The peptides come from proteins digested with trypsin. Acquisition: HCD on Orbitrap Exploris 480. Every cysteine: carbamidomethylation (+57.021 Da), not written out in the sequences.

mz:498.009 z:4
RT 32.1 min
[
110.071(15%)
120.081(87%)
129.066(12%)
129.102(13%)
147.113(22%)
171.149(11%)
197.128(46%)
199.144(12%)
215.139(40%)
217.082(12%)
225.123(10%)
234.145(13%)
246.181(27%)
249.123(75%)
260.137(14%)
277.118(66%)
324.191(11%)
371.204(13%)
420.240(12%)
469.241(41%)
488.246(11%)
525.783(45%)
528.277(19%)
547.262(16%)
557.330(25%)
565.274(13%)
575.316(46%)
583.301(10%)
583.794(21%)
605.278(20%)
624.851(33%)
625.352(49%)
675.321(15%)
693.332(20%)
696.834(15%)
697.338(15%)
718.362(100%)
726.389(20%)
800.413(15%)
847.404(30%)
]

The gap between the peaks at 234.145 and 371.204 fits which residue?
The distance between the peaks is 137.059, which fits the residue mass of histidine (H), 137.059.

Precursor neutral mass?
1988.007 Da [(m/z − 1.00728) × 4].

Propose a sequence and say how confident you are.
EQHGLQLQSEINQLHSK
Conf.: near certain

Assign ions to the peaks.
y_1	147.113
y_2	234.145
y_3	371.204
y_6	726.389
y_7²⁺	420.240
y_9²⁺	528.277
b_5	565.274
b_6	693.332
y_1-H2O	129.102
y_10-H2O²⁺	583.301
y_10-NH3²⁺	583.794
b_5-H2O	547.262
b_6-H2O	675.321
Imm-H	110.071

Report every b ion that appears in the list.
b5 and b6.

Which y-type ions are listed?
y1, y2, y3, y6, y7 and y9.

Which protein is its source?
Early endosome antigen 1 (EEA1, Q15075), residues 406 to 422.